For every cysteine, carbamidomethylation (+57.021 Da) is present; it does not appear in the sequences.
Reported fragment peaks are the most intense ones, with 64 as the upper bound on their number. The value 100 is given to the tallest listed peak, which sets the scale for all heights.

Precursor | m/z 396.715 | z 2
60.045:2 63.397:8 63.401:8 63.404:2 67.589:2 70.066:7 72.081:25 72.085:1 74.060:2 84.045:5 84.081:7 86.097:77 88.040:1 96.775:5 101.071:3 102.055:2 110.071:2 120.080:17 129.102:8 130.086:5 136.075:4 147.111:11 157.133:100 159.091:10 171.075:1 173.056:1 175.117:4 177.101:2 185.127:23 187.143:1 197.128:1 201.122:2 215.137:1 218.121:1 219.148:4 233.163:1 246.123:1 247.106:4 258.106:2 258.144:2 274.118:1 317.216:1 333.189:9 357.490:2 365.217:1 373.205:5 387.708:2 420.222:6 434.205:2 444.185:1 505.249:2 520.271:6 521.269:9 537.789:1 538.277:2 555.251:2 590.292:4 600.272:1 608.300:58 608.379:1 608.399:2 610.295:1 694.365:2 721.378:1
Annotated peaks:
ion	m/z
Imm-S	60.045
Imm-T	74.060
Imm-K-17	84.081
Imm-L/I	86.097
y1-18	129.102
y1-17	130.086
y1	147.111
a2	157.133
Imm-W	159.091
b2	185.127
int. IS	201.122
int. SW-28	246.123
int. SW	274.118
y2	333.189
b4	373.205
precursor-18^2	387.708
y3	420.222
y4	521.269
y5-18	590.292
y5	608.300
y6	721.378
Proposed sequence: AISTSWK (very strong, 99%)
Modified residues: none | Molecular formula: C36H57N9O11 | Calculated mass: 791.4178 Da | Bond coverage: 6 of 6 | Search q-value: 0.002 | Neutral mass: 791.415 Da | Peptide ends: one end was not made by the enzyme | Order not shown by the fragments: none

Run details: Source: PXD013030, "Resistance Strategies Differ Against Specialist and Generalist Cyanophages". Sample conditions: organism: Synechococcus; treatment: cyanophage infection. Proteolysis: trypsin. Spectra from Q Exactive, fragmentation method HCD.